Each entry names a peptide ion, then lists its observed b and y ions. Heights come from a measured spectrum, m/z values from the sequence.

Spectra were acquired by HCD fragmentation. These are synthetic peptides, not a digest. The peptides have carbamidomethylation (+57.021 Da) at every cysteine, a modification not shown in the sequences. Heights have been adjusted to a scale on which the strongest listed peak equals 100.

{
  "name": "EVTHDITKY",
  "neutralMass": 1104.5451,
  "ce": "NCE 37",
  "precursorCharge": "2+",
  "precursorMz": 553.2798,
  "peak_list": [[924.479,8.5,"b8"],[877.441,35.0,"y7"],[796.384,18.2,"b7"],[776.394,22.6,"y6"],[695.336,43.2,"b6"],[639.335,20.8,"y5"],[582.252,100.0,"b5"],[524.308,10.3,"y4"],[467.225,70.4,"b4"],[462.743,21.1,"b8++"],[439.224,50.0,"y7++"],[411.224,20.7,"y3"],[388.701,24.9,"y6++"],[348.172,14.1,"b6++"],[330.166,9.0,"b3"],[310.176,46.7,"y2"],[229.118,33.9,"b2"],[182.081,75.2,"y1"]]
}

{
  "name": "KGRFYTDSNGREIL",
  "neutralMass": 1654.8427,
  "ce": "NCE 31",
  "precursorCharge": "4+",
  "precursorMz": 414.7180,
  "peak_list": [[868.431,9.8,"b7"],[706.339,54.9,"b12++"],[641.818,11.7,"b11++"],[587.351,37.2,"y5"],[530.330,7.1,"y4"],[508.923,11.9,"b13+++"],[478.235,28.8,"b8++"],[471.229,90.1,"b12+++"],[434.719,50.3,"b7++"],[428.214,10.0,"b11+++"],[377.206,19.6,"b6++"],[326.682,10.3,"b5++"],[245.186,6.6,"y2"],[132.102,100.0,"y1"]]
}

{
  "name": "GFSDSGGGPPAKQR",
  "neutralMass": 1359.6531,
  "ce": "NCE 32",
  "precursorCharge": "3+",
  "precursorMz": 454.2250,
  "peak_list": [[954.512,10.6,"y10"],[867.480,18.6,"y9"],[810.458,16.0,"y8"],[753.437,18.5,"y7"],[696.415,42.0,"y6"],[599.362,61.3,"y5"],[578.789,96.5,"y12++"],[535.273,35.2,"y11++"],[502.310,12.5,"y4"],[477.759,100.0,"y10++"],[434.243,45.8,"y9++"],[431.272,12.9,"y3"],[405.733,27.5,"y8++"],[377.222,17.8,"y7++"],[348.711,48.1,"y6++"],[303.178,13.3,"y2"],[300.185,6.8,"y5++"],[292.129,5.4,"b3"],[205.097,27.8,"b2"],[175.119,11.8,"y1"]]
}

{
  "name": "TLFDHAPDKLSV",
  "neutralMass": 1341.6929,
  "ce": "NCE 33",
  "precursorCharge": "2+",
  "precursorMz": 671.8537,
  "peak_list": [[1138.589,4.3,"b10"],[1128.568,17.8,"y10"],[1025.505,26.7,"b9"],[981.500,11.1,"y9"],[897.410,35.6,"b8"],[866.473,20.2,"y8"],[782.383,3.3,"b7"],[729.414,22.8,"y7"],[685.330,100.0,"b6"],[658.377,55.2,"y6"],[621.330,2.2,"y11++"],[614.293,38.1,"b5"],[613.314,24.2,"b11++"],[569.798,35.1,"b10++"],[564.788,12.6,"y10++"],[513.256,10.5,"b9++"],[491.254,6.7,"y9++"],[477.234,7.1,"b4"],[446.297,9.5,"y4"],[433.740,14.4,"y8++"],[362.207,4.1,"b3"],[318.202,6.0,"y3"],[215.139,71.3,"b2"],[205.118,58.6,"y2"],[118.086,11.7,"y1"]]
}

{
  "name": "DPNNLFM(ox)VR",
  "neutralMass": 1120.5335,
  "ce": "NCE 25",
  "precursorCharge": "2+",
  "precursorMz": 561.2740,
  "peak_list": [[909.461,21.7,"y7"],[795.418,27.7,"y6"],[681.375,30.1,"y5"],[568.291,100.0,"y4"],[554.257,26.8,"b5"],[503.761,20.7,"y8++"],[455.234,9.0,"y7++"],[441.173,18.1,"b4"],[421.223,25.1,"y3"],[274.187,16.0,"y2"],[213.087,9.9,"b2"],[175.119,12.9,"y1"]]
}

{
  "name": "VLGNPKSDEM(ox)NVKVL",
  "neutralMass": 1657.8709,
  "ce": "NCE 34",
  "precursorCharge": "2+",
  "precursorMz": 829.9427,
  "peak_list": [[1300.620,16.7,"b12"],[1275.661,11.9,"y11"],[1201.552,27.9,"b11"],[1087.509,15.3,"b10"],[1050.514,11.0,"y9"],[940.473,22.7,"b9"],[811.431,17.9,"b8"],[764.395,14.4,"b14++"],[719.412,5.2,"y6"],[714.861,5.7,"b13++"],[696.404,8.0,"b7"],[650.814,8.7,"b12++"],[638.334,8.3,"y11++"],[609.372,4.2,"b6"],[601.280,20.2,"b11++"],[544.258,19.7,"b10++"],[482.244,3.3,"y8++"],[481.277,4.7,"b5"],[470.740,3.7,"b9++"],[458.334,5.0,"y4"],[384.224,38.9,"b4"],[359.265,65.7,"y3"],[270.181,37.0,"b3"],[231.170,11.8,"y2"],[213.160,100.0,"b2"]]
}

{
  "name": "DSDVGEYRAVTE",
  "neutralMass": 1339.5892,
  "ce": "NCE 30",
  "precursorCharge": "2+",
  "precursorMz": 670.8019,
  "peak_list": [[1193.543,3.2,"b11"],[1138.537,6.2,"y10"],[1092.496,21.8,"b10"],[1023.511,12.2,"y9"],[993.427,8.7,"b9"],[924.442,100.0,"y8"],[922.390,3.9,"b8"],[867.421,10.8,"y7"],[766.289,0.4,"b7"],[738.378,26.1,"y6"],[603.226,2.8,"b6"],[597.275,0.9,"b11++"],[575.315,7.7,"y5"],[546.751,0.5,"b10++"],[512.259,0.8,"y9++"],[497.217,2.7,"b9++"],[474.183,3.3,"b5"],[461.699,1.8,"b8++"],[419.214,0.7,"y4"],[417.162,9.9,"b4"],[348.177,1.1,"y3"],[318.093,95.8,"b3"],[249.108,58.5,"y2"],[203.066,13.4,"b2"],[148.060,18.7,"y1"]]
}

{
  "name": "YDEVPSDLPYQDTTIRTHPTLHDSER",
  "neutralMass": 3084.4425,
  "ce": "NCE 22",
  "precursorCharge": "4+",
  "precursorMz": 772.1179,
  "peak_list": [[1778.878,0.1,"y15"],[1290.622,0.5,"b22++"],[1290.128,0.3,"y22++"],[1241.601,0.5,"y21++"],[1198.085,0.6,"y20++"],[1140.572,0.4,"y19++"],[1084.030,6.4,"y18++"],[1066.500,0.2,"b18++"],[1035.504,0.5,"y17++"],[974.800,0.5,"y25+++"],[954.464,1.1,"y8"],[953.972,0.2,"y16++"],[936.458,1.6,"y24+++"],[919.404,0.3,"b8"],[893.444,3.5,"y23+++"],[889.943,0.6,"y15++"],[860.750,100.0,"b22+++"],[860.421,81.5,"y22+++"],[857.411,0.1,"y7"],[832.429,0.9,"y14++"],[828.070,2.0,"y21+++"],[806.320,0.1,"b7"],[799.059,0.7,"y20+++"],[760.717,2.4,"y19+++"],[723.022,2.9,"y18+++"],[690.672,0.2,"y17+++"],[674.839,0.2,"y11++"],[643.279,0.1,"y5"],[604.261,0.2,"b5"],[555.289,0.1,"y14+++"],[507.209,10.9,"b4"],[477.736,0.7,"y8++"],[408.140,16.3,"b3"],[391.194,0.5,"y3"],[279.098,6.5,"b2"],[175.119,0.3,"y1"]]
}

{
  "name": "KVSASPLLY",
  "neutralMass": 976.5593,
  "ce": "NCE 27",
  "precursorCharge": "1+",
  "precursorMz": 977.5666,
  "peak_list": [[796.493,100.0,"b8"],[750.403,3.6,"y7"],[683.409,31.1,"b7"],[592.334,14.6,"y5"],[570.325,4.3,"b6"],[505.302,43.8,"y4"],[473.272,50.0,"b5"],[386.240,5.8,"b4"],[315.203,5.8,"b3"],[295.165,8.9,"y2"]]
}

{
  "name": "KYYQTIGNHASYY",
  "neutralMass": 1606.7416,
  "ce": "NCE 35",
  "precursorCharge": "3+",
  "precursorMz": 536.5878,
  "peak_list": [[968.484,4.9,"b8"],[924.421,1.2,"y8"],[811.337,5.5,"y7"],[797.419,1.3,"b6"],[713.841,0.6,"b12++"],[684.335,5.9,"b5"],[640.273,2.1,"y5"],[632.309,12.9,"b11++"],[588.793,10.3,"b10++"],[583.287,3.8,"b4"],[553.275,18.4,"b9++"],[503.214,0.7,"y4"],[455.229,6.0,"b3"],[345.145,4.3,"y2"],[342.671,0.9,"b5++"],[292.166,5.2,"b2"],[182.081,100.0,"y1"]]
}

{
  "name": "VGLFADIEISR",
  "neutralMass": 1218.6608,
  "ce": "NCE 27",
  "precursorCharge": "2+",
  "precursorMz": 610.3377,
  "peak_list": [[1120.600,21.3,"y10"],[1063.578,6.5,"y9"],[958.524,0.5,"b9"],[950.494,83.5,"y8"],[845.440,1.8,"b8"],[803.426,100.0,"y7"],[732.389,55.7,"y6"],[716.398,2.0,"b7"],[617.362,22.6,"y5"],[603.314,4.7,"b6"],[560.803,1.6,"y10++"],[532.293,11.3,"y9++"],[504.278,21.0,"y4"],[488.287,5.5,"b5"],[475.751,12.2,"y8++"],[417.250,6.3,"b4"],[402.217,0.6,"y7++"],[375.235,7.1,"y3"],[270.181,39.6,"b3"],[262.151,7.4,"y2"],[175.119,2.7,"y1"],[157.097,8.6,"b2"]]
}